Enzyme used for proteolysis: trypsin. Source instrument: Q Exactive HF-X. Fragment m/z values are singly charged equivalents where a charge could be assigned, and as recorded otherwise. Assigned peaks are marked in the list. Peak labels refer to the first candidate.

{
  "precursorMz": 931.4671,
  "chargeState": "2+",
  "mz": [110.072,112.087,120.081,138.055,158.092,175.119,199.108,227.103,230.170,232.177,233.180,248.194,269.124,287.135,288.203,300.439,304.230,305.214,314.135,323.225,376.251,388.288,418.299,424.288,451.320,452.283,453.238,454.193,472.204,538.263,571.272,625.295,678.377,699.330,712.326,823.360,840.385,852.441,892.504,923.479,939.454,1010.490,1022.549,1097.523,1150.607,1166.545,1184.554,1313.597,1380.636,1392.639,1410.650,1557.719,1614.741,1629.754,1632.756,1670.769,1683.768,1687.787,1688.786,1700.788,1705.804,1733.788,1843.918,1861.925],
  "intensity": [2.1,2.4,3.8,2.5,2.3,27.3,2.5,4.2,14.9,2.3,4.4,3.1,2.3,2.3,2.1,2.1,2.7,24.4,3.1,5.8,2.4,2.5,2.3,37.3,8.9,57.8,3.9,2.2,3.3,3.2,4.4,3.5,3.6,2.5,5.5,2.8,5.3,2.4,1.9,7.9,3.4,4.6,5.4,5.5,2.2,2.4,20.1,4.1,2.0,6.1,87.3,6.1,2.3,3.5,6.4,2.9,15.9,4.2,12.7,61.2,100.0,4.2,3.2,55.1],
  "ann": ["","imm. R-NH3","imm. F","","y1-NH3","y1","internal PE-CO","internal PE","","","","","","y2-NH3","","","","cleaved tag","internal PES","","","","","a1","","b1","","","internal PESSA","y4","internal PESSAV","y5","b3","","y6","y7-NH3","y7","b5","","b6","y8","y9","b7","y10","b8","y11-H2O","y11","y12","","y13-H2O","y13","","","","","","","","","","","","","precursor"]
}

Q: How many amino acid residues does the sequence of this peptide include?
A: Length: 14 residues.

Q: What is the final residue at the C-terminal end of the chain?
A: R, arginine.

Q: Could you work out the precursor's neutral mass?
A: 1860.920 Da, obtained as 2 × (m/z − 1.00728).

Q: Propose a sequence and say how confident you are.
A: (+304.21)-FPESSAVQSSSFER
Confidence: 99%